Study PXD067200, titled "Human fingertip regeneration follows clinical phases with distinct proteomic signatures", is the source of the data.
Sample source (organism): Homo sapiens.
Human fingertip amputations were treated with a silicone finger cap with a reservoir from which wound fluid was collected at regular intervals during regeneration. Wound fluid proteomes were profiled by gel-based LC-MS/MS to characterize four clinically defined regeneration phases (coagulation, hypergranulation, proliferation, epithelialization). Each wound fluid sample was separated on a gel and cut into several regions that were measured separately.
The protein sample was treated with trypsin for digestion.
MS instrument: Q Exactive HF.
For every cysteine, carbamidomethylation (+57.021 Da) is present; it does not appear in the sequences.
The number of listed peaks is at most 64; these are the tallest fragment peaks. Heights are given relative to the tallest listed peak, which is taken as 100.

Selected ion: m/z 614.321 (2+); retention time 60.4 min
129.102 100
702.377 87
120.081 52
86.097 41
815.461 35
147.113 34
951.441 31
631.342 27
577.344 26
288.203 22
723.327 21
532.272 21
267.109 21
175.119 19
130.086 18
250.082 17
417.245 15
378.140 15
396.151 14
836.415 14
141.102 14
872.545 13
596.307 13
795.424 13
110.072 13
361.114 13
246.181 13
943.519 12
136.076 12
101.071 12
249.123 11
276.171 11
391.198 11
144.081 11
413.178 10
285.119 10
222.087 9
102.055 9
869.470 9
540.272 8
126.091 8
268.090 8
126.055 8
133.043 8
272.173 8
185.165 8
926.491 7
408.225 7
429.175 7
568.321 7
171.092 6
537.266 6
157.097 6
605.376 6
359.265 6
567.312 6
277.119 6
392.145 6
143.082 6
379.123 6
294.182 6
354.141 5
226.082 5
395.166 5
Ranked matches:
* (+42.01)-QNQIAVDEIR [75%]
Precursor neutral mass: 1226.627 Da
Ions assigned:
86.097 L/I immonium
101.071 Q immonium
102.055 E immonium
143.082 a1
175.119 y1
267.109 b2-H2O
268.090 b2-NH3
285.119 b2
288.203 y2
395.166 b3-H2O
396.151 b3-NH3
413.178 b3
417.245 y3
532.272 y4
631.342 y5
702.377 y6
815.461 y7
926.491 y8-NH3
943.519 y8